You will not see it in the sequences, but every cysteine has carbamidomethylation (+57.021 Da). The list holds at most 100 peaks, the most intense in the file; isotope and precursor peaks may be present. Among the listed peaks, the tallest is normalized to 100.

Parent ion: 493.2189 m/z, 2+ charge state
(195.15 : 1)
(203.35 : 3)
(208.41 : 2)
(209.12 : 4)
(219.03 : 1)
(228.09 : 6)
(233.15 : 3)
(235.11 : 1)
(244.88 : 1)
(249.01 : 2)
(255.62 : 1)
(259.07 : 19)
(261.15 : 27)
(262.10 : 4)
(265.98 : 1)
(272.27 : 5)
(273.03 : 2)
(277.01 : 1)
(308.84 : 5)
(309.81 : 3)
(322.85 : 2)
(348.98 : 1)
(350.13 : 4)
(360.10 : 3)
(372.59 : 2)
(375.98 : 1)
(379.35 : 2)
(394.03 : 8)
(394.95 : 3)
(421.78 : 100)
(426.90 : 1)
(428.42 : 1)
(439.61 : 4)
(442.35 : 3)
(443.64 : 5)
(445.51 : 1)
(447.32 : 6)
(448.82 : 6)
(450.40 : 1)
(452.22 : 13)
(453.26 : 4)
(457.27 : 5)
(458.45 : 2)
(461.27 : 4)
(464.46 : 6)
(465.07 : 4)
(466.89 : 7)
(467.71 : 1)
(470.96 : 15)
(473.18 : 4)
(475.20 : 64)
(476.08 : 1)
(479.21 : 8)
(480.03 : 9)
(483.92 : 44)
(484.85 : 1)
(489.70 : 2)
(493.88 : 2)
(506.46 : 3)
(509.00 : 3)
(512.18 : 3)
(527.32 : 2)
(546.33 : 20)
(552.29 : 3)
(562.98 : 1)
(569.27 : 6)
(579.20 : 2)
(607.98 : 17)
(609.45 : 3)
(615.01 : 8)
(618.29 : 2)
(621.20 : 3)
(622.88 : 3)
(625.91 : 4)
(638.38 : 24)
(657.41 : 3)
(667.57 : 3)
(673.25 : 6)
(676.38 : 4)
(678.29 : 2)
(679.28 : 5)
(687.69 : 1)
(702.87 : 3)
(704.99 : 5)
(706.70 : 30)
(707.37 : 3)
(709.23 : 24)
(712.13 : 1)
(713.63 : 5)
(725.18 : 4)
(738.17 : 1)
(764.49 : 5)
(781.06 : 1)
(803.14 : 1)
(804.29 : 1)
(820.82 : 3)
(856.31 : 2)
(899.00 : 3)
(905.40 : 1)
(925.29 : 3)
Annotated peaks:
y2 +NK: 261.15
y3 +V: 360.10
y4 +D: 475.20
y5 +A: 546.33
y6 +Y: 709.23
y7 +M[Oxidation]: 856.31
b6: 725.18
y4-H2O: 457.27
b2-H2O: 259.07
p-H2O++: 483.92
y4-H2O iso1: 458.45
y4 iso1: 476.08
Peptide: EM[Oxidation]YADVNK
Confidence: 99%
Next best: none close
Chemical formula: C41H64N10O16S
Calculated mass: 984.4222 Da
Error: +1.0 ppm
Explained intensity: 32%
Bonds covered: 6 of 7
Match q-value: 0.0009
From protein: Pyruvate carboxylase (C8U37_10548, A0A2T5IMW3)
Position in protein: 855-862
Precursor neutral mass: 984.423 Da

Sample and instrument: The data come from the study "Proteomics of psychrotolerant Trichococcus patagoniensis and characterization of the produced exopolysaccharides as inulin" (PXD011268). The specimen is from Trichococcus patagoniensis. Enzyme: trypsin. The instrument in this experiment was LTQ Orbitrap; ions were fragmented by CID. Fragment m/z values are accurate only to about 0.5.